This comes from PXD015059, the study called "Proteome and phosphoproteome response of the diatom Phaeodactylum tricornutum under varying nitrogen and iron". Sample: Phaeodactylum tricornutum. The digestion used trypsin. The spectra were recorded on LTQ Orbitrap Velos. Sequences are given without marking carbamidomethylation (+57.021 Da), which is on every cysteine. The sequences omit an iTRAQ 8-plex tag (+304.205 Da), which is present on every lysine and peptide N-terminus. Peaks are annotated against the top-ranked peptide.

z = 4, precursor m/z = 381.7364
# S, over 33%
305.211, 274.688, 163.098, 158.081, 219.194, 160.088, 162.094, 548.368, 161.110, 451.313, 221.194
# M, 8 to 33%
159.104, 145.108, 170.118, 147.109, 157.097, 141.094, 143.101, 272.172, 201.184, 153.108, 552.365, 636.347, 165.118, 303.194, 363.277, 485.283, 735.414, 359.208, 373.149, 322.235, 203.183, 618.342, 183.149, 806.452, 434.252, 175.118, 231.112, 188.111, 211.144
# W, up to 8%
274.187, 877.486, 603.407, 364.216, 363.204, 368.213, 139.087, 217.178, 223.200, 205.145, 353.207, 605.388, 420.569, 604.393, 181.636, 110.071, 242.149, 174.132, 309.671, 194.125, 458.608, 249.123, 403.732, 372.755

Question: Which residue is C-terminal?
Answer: The residue is lysine (K).

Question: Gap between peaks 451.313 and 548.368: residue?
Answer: The gap amounts to 97.055; the matching residue is proline (P) at residue mass 97.053.

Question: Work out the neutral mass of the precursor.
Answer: Using (m/z − 1.00728) × 4, the mass is 1522.916 Da.

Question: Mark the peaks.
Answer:
y1 451.313
y2 548.368
y2(2+) 274.688
b1 434.252
b3 636.347
b4 735.414
b5 806.452
b6 877.486
b3-H2O 618.342
whole tag 305.211

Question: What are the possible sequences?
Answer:
#1 ETTVAAVPK [99%]